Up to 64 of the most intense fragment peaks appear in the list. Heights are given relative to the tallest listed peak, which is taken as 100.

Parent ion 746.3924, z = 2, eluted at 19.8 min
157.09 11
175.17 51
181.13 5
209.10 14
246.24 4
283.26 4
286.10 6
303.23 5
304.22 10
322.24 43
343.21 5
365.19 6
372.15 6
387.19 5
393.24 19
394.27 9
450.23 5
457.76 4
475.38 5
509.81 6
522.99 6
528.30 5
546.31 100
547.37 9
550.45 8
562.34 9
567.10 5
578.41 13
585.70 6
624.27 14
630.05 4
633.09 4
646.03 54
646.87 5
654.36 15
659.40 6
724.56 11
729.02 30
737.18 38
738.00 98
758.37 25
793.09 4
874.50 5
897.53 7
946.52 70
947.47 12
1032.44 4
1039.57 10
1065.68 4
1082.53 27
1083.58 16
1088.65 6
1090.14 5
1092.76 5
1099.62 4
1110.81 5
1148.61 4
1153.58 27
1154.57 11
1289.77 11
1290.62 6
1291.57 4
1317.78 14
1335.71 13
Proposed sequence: AIHAGQRPDAATGAR, very high
Modified residues: none
Molecular formula: C61H102N24O20
Mass error: +0.0 ppm
Bond coverage: 12 of 14
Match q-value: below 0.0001
Protein match: O-acetylhomoserine/O-acetylserine sulfhydrylase (MSMEI_0232, I7FCS7)
Taxon: Mycolicibacterium smegmatis
Neutral mass: 1490.770 Da
Order taken from the database: A1-I2, P8-D9
Fragment assignments:
157.09 a2 or y1-H2O
175.17 y1
246.24 y2
286.10 y3-NH3
303.23 y3
304.22 b3-H2O
322.24 b3
365.19 a4
387.19 y4-NH3
393.24 b4
450.23 b5
457.76 y9^2+
475.38 y5
528.30 y6-H2O
546.31 y6
547.37 y6 13C
578.41 b6
654.36 y13^2+
659.40 b14^2+
737.18 precursor-H2O^2+
758.37 y8
897.53 y9-NH3
946.52 b9
947.47 b9 13C
1082.53 y11-NH3
1083.58 y11-NH3 13C
1088.65 b11
1099.62 y11
1153.58 y12-NH3
1154.57 y12-NH3 13C
1289.77 y13-H2O or a14
1317.78 b14

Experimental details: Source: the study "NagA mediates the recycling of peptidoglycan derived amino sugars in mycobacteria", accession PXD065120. Sample: Mycolicibacterium smegmatis. Sample details: material: whole cells; medium: Middlebrook 7H9; time: mid-exponential phase (OD600 0.8); genotype: nagA deletion mutant. For digestion, trypsin was used. Acquisition instrument: Orbitrap Fusion. The fragment scans are low resolution (about ±0.5 m/z).